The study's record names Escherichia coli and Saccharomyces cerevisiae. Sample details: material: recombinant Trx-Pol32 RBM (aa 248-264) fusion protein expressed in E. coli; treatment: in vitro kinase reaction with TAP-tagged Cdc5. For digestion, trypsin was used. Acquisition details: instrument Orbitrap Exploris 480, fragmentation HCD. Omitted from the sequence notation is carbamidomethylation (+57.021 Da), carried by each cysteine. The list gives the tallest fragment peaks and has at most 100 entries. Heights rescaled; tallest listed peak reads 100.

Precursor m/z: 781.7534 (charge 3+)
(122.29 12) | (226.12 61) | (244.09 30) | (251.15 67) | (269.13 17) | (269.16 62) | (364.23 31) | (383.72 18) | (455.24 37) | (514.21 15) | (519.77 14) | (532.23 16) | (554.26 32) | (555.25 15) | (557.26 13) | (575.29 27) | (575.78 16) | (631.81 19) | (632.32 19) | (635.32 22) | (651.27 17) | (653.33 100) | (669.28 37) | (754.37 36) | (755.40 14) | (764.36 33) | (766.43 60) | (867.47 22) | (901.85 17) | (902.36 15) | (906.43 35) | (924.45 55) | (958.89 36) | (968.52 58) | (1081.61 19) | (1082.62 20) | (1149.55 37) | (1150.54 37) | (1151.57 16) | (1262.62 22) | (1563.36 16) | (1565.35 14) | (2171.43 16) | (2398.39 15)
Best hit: SSELHVPSSPQLITTPTLWHL (99%)
PTMs: none
Elemental formula: C107H167N27O32
Calculated mass: 2342.2270 Da
Mass error: +4.8 ppm
Share of listed intensity explained: 60%
From protein: Isochorismate synthase EntC (entC, P0AEJ3)
Taxon: Escherichia coli
Neutral mass: 2342.238 Da
Cleavage: one end was not made by the enzyme
Residues the ladder does not order: S1-H5, P7-S9, P10-Q11, P16-L18, H20-L21
Ion assignments:
int(PQ): 226.12
y2-H2O: 251.15
y2: 269.16
y6^2: 383.72
y3: 455.24
b5: 554.26
b11^2: 575.29
b12^2: 631.81
b6-H2O: 635.32
b6: 653.33
y6: 766.43
y7: 867.47
b9-H2O: 906.43
b9: 924.45
y8: 968.52
y9: 1081.61
y9 isotope: 1082.62
b11: 1149.55
b12: 1262.62